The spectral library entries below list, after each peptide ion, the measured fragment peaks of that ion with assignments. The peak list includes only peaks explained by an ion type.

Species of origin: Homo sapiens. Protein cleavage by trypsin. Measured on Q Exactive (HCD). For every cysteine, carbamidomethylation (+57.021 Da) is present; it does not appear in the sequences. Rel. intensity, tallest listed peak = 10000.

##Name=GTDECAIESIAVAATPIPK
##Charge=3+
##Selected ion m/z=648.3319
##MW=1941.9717
#ProductMz,int,Ion
141.066,1241,b2-H2O
147.112,2517,y1
226.155,1533,y2-H2O
242.150,1212,AVA internal
244.165,10000,y2
454.306,2376,y4
555.351,1443,y5
626.391,2842,y6
634.212,1123,b6
697.424,4613,y7
796.492,2589,y8
867.529,1979,y9
945.369,1404,b9-H2O
P(correct): 99%

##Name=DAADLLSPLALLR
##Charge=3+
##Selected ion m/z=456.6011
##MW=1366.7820
#ProductMz,int,Ion
159.077,9062,a2
175.119,6455,y1
183.149,4648,PL-CO internal
187.071,5840,b2
199.181,2015,LL-CO internal
201.123,2252,LS internal
211.145,1483,PL internal
227.174,1276,LL internal
258.108,1011,b3
271.177,1235,y2-NH3
300.156,1096,ADL internal
341.735,1187,y6^2+
373.135,3784,b4
401.286,1963,y3
472.323,10000,y4
585.409,5371,y5
682.455,6030,y6
769.486,1941,y7
P(correct): 99%